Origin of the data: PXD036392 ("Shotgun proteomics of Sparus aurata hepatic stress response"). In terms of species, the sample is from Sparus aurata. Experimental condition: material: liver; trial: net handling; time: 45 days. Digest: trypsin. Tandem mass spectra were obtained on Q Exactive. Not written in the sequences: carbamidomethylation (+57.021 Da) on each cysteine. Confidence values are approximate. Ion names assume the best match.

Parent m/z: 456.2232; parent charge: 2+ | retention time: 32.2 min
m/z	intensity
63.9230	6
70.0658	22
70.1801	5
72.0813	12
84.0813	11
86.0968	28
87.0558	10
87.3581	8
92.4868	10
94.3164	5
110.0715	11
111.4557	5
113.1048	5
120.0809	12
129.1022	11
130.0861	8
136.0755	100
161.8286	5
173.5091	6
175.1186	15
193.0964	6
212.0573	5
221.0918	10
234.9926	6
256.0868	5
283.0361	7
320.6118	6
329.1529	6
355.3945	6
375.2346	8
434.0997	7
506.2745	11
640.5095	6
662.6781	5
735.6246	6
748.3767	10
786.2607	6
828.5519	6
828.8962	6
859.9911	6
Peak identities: y1 = 175.12; y3 = 375.23; y4 = 506.27; y7 = 748.38; b2 = 221.09; a2 = 193.10; imm(L/I) = 86.10; imm(N) = 87.06; imm(Y) = 136.08
Candidate peptides:
1. YGNAMSIR (99%)
Modified residues: none
Formula: C38H62N12O12S
Matched intensity: 46%
Neutral mass: 910.432 Da
Stretches of unproven order: N3-A4, S6-I7